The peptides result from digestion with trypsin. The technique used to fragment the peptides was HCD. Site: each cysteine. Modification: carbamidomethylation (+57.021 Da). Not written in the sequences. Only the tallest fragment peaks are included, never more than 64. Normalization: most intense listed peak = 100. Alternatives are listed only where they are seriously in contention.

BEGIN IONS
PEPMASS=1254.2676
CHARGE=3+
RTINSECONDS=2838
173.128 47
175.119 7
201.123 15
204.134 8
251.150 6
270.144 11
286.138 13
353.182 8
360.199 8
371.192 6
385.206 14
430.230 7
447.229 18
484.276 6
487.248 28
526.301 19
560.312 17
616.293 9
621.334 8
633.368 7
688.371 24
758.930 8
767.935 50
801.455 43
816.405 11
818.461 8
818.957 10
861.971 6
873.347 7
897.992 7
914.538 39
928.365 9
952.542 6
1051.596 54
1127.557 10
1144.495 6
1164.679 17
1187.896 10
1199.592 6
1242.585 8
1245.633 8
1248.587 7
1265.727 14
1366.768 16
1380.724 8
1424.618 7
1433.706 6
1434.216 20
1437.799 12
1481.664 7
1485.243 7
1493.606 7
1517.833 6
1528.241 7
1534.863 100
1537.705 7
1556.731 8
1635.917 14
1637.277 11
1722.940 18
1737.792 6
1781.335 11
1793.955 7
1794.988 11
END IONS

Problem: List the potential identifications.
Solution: TVSSDGCSTPSREEGGCSLASTPATTLHLLQLSGQR
Reliability: 99%

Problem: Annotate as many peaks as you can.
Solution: 1534.863 -> y14; 1051.596 -> y9; 767.935 -> y14^2; 173.128 -> a2; 801.455 -> y7; 914.538 -> y8; 688.371 -> y6; 526.301 -> y9^2; 447.229 -> y4; 1722.940 -> y16; 560.312 -> y5; 1164.679 -> y10; 1366.768 -> y12; 201.123 -> b2; 1265.727 -> y11; 1635.917 -> y15; 286.138 -> int(STP); 1437.799 -> y13; 270.144 -> b3-H2O; 818.957 -> y15^2 iso1; 621.334 -> int(PATTLH); 758.930 -> y14-H2O^2; 360.199 -> y3; 818.461 -> y15^2; 1248.587 -> p-NH3^3; 1493.606 -> b14; 175.119 -> y1; 633.368 -> y11^2; 484.276 -> int(PATTL); 251.150 -> int(LH); 1517.833 -> y14-NH3; 861.971 -> y16^2; 371.192 -> int(TPAT)

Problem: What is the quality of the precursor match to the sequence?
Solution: With a calculated m/z of 1254.2670, the error comes to +0.5 ppm.